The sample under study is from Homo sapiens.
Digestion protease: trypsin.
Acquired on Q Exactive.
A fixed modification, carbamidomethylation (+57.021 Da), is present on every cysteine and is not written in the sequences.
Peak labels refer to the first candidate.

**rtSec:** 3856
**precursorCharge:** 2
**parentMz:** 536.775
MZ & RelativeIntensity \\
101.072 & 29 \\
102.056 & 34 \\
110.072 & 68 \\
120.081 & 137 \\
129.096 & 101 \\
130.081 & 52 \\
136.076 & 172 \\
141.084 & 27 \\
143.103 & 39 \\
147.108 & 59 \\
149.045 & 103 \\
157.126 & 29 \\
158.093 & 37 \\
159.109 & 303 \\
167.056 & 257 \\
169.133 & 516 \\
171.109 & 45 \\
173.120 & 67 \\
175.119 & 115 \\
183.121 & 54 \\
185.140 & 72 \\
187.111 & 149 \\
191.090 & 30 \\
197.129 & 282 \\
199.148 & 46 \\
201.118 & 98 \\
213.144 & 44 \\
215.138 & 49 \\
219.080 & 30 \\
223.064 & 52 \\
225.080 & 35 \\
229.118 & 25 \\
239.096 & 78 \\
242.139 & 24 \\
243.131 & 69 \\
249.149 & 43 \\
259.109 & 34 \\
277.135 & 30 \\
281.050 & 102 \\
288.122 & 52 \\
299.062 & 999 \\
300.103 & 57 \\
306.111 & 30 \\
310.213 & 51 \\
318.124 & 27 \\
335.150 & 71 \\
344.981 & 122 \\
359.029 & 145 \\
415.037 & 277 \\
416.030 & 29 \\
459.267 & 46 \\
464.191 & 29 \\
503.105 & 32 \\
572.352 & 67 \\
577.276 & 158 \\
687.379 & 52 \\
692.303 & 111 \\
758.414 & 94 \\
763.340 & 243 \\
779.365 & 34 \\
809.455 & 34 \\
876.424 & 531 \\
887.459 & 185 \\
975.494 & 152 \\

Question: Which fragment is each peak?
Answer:
175.119 → y1
335.150 → y2
464.191 → y3
577.276 → y4
692.303 → y5
763.340 → y6
876.424 → y7
975.494 → y8
197.129 → b2
310.213 → b3
158.093 → y1-NH3
318.124 → y2-NH3
169.133 → a2
102.056 → E immonium

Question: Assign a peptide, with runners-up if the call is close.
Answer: PVLADIECR - 99%

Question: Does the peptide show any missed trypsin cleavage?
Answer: There are none.